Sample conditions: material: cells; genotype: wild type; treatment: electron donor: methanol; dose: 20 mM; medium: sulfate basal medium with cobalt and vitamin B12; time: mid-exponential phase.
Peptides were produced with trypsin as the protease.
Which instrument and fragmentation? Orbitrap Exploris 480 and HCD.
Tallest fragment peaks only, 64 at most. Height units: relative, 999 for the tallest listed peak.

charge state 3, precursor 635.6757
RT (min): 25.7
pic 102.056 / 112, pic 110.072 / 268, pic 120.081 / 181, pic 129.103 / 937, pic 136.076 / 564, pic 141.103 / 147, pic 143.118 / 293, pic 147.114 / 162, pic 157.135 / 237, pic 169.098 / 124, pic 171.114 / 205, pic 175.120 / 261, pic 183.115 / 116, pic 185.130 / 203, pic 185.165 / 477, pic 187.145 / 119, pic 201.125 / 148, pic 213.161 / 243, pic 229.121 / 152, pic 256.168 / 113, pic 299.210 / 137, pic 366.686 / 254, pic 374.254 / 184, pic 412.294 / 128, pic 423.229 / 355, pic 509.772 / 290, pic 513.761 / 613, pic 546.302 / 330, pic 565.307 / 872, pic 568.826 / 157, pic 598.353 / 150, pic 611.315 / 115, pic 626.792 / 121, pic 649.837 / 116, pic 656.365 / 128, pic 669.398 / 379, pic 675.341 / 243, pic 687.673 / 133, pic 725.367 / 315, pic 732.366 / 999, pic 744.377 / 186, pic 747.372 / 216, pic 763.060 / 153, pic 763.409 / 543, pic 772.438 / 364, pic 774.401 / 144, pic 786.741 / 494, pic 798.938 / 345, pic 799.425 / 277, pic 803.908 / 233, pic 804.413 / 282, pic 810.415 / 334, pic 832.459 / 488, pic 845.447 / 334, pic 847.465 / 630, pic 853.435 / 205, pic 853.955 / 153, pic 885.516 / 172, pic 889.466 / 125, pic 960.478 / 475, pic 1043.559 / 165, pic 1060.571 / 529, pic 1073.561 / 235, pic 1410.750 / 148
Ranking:
1. KAVIGEAYLDLGEGDKAR: high, 99%
Modified residues: none | Error: +2.6 ppm | Explained intensity: 41% | Bonds covered: 13 of 17 | Source protein: Histidine kinase (C3Y92_18395, A0A4P6I4Z7) | Location: 264-281 | Observed mass: 1904.005 Da | Order not fixed by the main ion series: K1-A2, G5-E6, G14-D15, K16-A17
Explained peaks:
102.056 immonium E
136.076 immonium Y
141.103 b3-H2O^2+
175.120 y1
183.115 b2-NH3
299.210 b3
366.686 y7^2+
374.254 y3
412.294 b4
423.229 y8^2+
546.302 y5
598.353 b6
669.398 b7
675.341 y6
732.366 y7
747.372 y14^2+
803.908 y15^2+
804.413 y15^2+ 13C
832.459 b8
845.447 y8
853.435 y16^2+
960.478 y9
1043.559 b10-NH3
1060.571 b10
1073.561 y10